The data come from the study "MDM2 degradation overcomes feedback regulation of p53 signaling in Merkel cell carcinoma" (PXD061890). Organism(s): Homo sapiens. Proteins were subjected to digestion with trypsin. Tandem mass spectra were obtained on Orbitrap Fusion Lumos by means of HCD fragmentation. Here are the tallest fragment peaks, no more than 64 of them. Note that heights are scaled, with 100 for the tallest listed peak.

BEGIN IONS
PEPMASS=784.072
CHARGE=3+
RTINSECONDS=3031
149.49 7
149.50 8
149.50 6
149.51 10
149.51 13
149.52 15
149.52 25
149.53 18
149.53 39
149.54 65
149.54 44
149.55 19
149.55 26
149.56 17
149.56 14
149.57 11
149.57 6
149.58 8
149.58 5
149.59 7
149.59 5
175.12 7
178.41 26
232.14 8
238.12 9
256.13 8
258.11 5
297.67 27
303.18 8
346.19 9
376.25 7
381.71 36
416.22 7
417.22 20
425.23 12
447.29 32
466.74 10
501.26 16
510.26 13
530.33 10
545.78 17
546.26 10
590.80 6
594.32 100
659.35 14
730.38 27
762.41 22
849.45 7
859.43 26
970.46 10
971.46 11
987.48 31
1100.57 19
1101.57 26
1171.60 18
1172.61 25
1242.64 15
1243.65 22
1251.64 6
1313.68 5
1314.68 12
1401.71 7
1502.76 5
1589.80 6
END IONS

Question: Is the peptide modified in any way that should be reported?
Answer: Yes. What should be reported: a TMTpro tag on the N-terminus and oxidation on M3.

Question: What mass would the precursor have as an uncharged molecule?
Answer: Multiplying (m/z − 1.00728) by 3 gives a neutral mass of 2349.194 Da.

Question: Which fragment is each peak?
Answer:
* 175.12 = y1
* 232.14 = y2
* 303.18 = y3
* 417.22 = y4
* 546.26 = y5
* 659.35 = y6
* 730.38 = y7
* 859.43 = y8
* 987.48 = y9
* 1100.57 = y10
* 1171.60 = y11
* 1242.64 = y12
* 1313.68 = y13
* 376.25 = b1
* 447.29 = b2
* 594.32 = b3
* 762.41 = b5
* 849.45 = b6
* 970.46 = y9-NH3
* 530.33 = b3-CH4SO
* 238.12 = internal-PAS-H2O
* 256.13 = internal-PAS
* 971.46 = y9-NH3 13C
* 1101.57 = y10 13C
* 1172.61 = y11 13C
* 1243.65 = y12 13C

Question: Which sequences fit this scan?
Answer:
1. (tmtpro)-AAM(ox)PASTSAAALQEALENAGR, probability 0.99

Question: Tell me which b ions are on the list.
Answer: b1, b2, b3, b5 and b6.

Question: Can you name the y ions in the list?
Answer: y1, y2, y3, y4, y5, y6, y7, y8, y9, y10, y11, y12 and y13.

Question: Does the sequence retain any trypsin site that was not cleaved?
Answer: It has none.

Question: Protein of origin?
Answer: Nuclear pore complex protein Nup155 (NUP155, O75694), residues 8 to 28.